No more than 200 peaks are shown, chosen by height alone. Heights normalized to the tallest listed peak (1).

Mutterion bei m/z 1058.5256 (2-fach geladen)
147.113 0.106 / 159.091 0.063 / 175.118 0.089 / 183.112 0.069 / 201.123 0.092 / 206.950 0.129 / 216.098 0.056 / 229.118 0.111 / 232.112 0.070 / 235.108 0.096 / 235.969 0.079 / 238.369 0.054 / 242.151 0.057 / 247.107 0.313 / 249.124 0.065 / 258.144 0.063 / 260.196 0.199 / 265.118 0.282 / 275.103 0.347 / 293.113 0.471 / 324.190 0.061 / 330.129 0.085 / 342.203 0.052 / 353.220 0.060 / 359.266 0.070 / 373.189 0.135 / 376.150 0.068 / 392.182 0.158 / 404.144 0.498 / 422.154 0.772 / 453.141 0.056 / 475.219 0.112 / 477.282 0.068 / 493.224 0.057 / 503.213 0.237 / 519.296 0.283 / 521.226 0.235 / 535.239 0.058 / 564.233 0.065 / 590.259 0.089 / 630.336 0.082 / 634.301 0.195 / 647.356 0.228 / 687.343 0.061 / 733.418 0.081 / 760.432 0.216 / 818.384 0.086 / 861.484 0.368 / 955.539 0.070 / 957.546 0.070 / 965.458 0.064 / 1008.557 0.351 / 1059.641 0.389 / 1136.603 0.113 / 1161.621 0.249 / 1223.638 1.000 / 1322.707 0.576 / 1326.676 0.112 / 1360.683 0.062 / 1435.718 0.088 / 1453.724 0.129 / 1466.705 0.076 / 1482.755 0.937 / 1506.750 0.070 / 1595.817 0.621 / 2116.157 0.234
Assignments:
mz,ion
147.113,y1 +K
260.196,y2 +L
359.266,y3 +V
519.296,y4 +C(cam)
647.356,y5 +Q
760.432,y6 +L
861.484,y7 +T
1008.557,y8 +F
1136.603,y9 +Q
1223.638,y10 +S
1322.707,y11 +V
1482.755,y12 +C(cam)
1595.817,y13 +L
293.113,b2 +EY
422.154,b3 +E
521.226,b4 +V
634.301,b5 +L
630.336,y5-NH3
275.103,b2-H2O
404.144,b3-H2O
503.213,b4-H2O
265.118,a2
201.123,internal EV-CO
216.098,internal SQ
229.118,internal EV
242.151,internal LQ
249.124,internal FT
324.190,internal EVL-H2O
342.203,internal EVL
373.189,internal VLC(cam)
392.182,internal YEV
Possible sequences:
#1 EYEVLC(cam)VSQFTLQC(cam)VLK (0.99)
Formula: C94H150N22O29S2
Bonds covered: 15 of 16
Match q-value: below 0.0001

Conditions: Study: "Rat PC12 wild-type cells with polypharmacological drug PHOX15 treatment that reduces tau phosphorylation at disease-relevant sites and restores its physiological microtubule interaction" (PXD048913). The sample derives from Rattus norvegicus. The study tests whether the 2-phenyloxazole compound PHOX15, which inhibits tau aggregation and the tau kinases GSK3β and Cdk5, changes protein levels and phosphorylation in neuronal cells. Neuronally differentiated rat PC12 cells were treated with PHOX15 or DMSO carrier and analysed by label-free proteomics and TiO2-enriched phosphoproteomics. Digestion of the proteins employed trypsin. Analysis was carried out on Q Exactive.